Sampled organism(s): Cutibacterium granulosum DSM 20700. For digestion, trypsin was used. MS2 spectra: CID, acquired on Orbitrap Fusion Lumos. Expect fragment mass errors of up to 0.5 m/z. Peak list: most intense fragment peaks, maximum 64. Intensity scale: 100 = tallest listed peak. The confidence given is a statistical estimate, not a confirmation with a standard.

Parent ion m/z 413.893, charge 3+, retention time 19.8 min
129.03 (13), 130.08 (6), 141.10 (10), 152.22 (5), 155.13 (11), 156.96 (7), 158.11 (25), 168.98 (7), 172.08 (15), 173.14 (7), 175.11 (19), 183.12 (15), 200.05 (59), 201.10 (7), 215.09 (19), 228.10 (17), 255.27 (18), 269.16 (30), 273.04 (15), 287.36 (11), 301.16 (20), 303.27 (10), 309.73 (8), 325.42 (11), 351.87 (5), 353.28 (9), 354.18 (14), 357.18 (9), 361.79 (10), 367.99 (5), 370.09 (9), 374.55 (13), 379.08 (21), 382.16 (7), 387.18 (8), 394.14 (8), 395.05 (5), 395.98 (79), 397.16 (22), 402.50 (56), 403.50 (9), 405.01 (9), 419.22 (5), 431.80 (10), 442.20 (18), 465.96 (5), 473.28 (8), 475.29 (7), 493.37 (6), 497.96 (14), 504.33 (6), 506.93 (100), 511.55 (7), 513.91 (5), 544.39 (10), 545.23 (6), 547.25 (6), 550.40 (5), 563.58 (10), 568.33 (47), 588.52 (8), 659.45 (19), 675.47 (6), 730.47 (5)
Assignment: NLEHAMAAVKR (99%)
Theoretical neutral mass: 1238.6554 Da
From protein: Oxaloacetate decarboxylase (H641_04583, U1FCV3)
Species: Cutibacterium granulosum
Observed mass: 1238.657 Da
Order taken from the database: H4-A5
Fragment ions: y2^2+ (152.22); y1-NH3 (158.11); y1 (175.11); a2 (200.05); b2 (228.10); y5^2+ (273.04); y2 (303.27); b3 (357.18); y3 (402.50); y3 isotope (403.50); y8^2+ (442.20); y4 (473.28); y9^2+ (506.93); y5 (544.39); b5-H2O (547.25); y10^2+ (563.58); y6 (675.47)